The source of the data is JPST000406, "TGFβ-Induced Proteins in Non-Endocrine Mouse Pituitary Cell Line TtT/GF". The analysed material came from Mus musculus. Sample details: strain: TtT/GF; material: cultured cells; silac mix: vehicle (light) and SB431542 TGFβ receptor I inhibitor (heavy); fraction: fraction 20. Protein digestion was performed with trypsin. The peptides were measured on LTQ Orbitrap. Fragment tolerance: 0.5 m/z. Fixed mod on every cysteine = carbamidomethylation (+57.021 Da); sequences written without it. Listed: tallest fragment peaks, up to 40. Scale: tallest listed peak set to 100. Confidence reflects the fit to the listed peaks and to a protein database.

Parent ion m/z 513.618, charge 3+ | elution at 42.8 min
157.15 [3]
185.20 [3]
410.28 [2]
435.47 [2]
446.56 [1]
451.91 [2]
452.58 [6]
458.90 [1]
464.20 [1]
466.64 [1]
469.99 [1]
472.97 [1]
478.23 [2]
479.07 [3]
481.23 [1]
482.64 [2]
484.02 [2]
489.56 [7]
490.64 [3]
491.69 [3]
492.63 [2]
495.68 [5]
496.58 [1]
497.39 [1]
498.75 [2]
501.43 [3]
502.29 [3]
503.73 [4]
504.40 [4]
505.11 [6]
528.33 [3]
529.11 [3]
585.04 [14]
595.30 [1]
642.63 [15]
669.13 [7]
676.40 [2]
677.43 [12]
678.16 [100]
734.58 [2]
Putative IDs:
* ALADLVHSHIQSNK[+6.0201]	near certain, 99%
Mods: a heavy SILAC label on K14
Chemical formula: C60[13C]6H109N21O21
Intensity explained: 58%
Cleavages seen: 5 of 13
From protein: Ferrochelatase, mitochondrial (Fech, P22315)
Protein positions: 379-392
Protein's organism: Mus musculus
Explained peaks:
| m/z | ion |
|---|---|
| 678.16 | y(12)^2 |
| 642.63 | y(11)^2 |
| 585.04 | y(10)^2 |
| 528.33 | y(9)^2 |
| 185.20 | b(2) |
| 157.15 | a(2) |
| 734.58 | y(13)^2 |